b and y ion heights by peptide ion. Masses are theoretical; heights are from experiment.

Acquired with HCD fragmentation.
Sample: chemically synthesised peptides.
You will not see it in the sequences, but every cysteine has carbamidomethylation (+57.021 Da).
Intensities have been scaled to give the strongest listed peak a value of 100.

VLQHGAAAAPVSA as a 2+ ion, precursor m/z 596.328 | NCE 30
177.0870 ... 46 y2
276.1554 ... 1 y3
373.2082 ... 35 y4
374.7086 ... 5 b8^2
410.2272 ... 17 b9^2
444.2453 ... 5 y5
458.7536 ... 26 b10^2
478.2773 ... 3 b4
508.2878 ... 2 b11^2
535.2987 ... 3 b5
551.8038 ... 2 b12^2
606.3358 ... 8 b6
677.3729 ... 11 b7
748.4100 ... 30 b8
819.4471 ... 100 b9
916.4999 ... 3 b10
1015.5684 ... 19 b11

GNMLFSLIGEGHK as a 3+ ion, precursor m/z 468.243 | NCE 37
147.1128 ... 9 y1
172.0717 ... 44 b2
264.1323 ... 2 y5^2
284.1717 ... 18 y2
303.1122 ... 8 b3
320.6743 ... 4 y6^2
341.1932 ... 31 y3
377.2163 ... 3 y7^2
420.7323 ... 4 y8^2
470.2358 ... 9 y4
527.2573 ... 100 y5
640.3413 ... 54 y6
753.4254 ... 22 y7
840.4574 ... 38 y8
987.5258 ... 14 y9

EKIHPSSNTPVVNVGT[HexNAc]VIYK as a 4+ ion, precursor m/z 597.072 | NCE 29
147.1128 ... 11 y1
258.1448 ... 6 b2
310.1761 ... 31 y2
364.5208 ... 2 b10^3
371.2289 ... 10 b3
423.2602 ... 18 y3
430.5665 ... 2 b12^3
447.2274 ... 9 b8^2
497.7513 ... 62 b9^2
508.2878 ... 44 b4
522.3286 ... 6 y4
546.2776 ... 40 b10^2
595.8118 ... 100 b11^2
645.3461 ... 46 b12^2
702.3675 ... 51 b13^2
751.9017 ... 18 b14^2
883.4771 ... 23 y6
982.5455 ... 5 y7
994.4952 ... 52 b9
1096.5885 ... 6 y8
1190.6165 ... 24 b11
1289.6848 ... 6 b12

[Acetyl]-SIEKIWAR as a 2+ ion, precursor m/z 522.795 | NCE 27
175.1190 ... 22 y1
243.1339 ... 34 b2
246.1561 ... 18 y2
337.2108 ... 28 y5^2
372.1765 ... 27 b3
401.7321 ... 33 y6^2
432.2354 ... 70 y3
458.2742 ... 59 y7^2
500.2715 ... 8 b4
545.3195 ... 100 y4
613.3555 ... 24 b5
673.4144 ... 62 y5
799.4349 ... 4 b6
802.4570 ... 44 y6
870.4720 ... 3 b7
915.5411 ... 3 y7

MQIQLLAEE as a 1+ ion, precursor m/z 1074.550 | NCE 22
373.1904 ... 14 b3
501.2490 ... 21 b4
574.3083 ... 13 y5
614.3331 ... 82 b5
702.3668 ... 17 y6
727.4171 ... 90 b6
798.4542 ... 100 b7
815.4509 ... 10 y7
927.4968 ... 93 b8